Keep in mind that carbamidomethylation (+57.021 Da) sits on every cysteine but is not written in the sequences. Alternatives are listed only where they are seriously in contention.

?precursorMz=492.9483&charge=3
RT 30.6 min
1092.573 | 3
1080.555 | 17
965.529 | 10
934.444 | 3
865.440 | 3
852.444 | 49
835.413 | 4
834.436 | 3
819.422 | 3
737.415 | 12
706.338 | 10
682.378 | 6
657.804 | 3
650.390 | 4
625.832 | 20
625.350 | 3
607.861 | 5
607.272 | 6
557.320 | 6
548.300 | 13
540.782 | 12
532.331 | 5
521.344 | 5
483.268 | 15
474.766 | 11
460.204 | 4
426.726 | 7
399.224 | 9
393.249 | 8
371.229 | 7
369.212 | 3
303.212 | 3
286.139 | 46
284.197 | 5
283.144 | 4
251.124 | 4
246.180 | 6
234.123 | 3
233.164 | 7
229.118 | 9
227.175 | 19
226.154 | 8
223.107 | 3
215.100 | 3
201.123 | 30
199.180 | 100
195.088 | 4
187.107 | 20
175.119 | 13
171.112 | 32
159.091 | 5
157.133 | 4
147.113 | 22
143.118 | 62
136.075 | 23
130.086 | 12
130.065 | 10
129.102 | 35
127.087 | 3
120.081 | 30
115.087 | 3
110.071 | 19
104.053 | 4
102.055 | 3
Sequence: IIGIDIN[Deamidated]SEKFVK (99%)
PTMs: deamidation on N7
Calculated mass: 1475.8235 Da
Intensity explained: 73%
Observed mass: 1475.823 Da
Order not shown by the fragments: none
Assigned peaks:
y1 147.113
y2 246.180
y3 393.249
y4 521.344
y5 650.390
y6 737.415
y6++ 369.212
y7 852.444
y7++ 426.726
y8 965.529
y8++ 483.268
y9 1080.555
y9++ 540.782
y11++ 625.832
y12++ 682.378
b2 227.175
b3 284.197
y1-H2O 129.102
y1-NH3 130.086
y7-H2O 834.436
y7-NH3 835.413
a2 199.180
int(IG-CO) 143.118
int(IG) 171.112
int(ID-CO) 201.123
int(ID) 229.118
int(GID) 286.139
int(IGID) 399.224
int(N[Deamidated]SEK) 460.204
imm E 102.055
imm F 120.081

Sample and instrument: The material is from Homo sapiens. Enzyme: trypsin. Precursor fragmentation: HCD.